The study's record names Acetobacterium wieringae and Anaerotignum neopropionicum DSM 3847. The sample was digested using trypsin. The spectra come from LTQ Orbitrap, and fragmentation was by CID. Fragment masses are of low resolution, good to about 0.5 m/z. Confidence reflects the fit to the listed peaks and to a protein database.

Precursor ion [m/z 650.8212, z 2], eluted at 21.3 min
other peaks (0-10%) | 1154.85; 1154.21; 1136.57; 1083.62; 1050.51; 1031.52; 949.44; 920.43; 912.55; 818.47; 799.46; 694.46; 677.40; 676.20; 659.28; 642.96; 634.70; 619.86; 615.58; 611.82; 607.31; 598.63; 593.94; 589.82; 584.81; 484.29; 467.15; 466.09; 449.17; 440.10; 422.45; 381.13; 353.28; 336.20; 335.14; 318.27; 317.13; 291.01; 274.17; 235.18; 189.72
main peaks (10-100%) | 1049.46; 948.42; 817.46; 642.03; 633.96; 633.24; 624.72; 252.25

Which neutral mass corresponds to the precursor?
1299.628 Da, the result of (m/z minus 1.00728) times 2.

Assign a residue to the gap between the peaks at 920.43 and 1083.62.
Measured gap 163.19 versus residue mass 163.06: a match to tyrosine (Y).

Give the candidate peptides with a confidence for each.
NHTMPIPEYAK
Match confidence: 0.99
Alternative assignments: none in contention

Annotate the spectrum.
p-H2O^2 at 642.03; y7 at 817.46; y9 at 1049.46; y8 at 948.42; b2 at 252.25; b4-H2O at 466.09; y5 at 607.31; b3-H2O at 335.14; b4 at 484.29; b2-NH3 at 235.18; b3 at 353.28; y9-H2O at 1031.52; y10-H2O^2 at 584.81; b6 at 694.46; b8 at 920.43; y10^2 at 593.94; y3 at 381.13; y7 13C at 818.47; b9 at 1083.62; y9 13C at 1050.51; y8 13C at 949.44

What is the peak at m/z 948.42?
m/z 948.42 is y8: the last 8 residues (MPIPEYAK), charge 1+.

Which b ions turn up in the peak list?
b2, b3, b4, b6, b8 and b9.

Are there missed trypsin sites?
No site was missed.

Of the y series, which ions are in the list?
y3, y5, y7, y8, y9 and y10.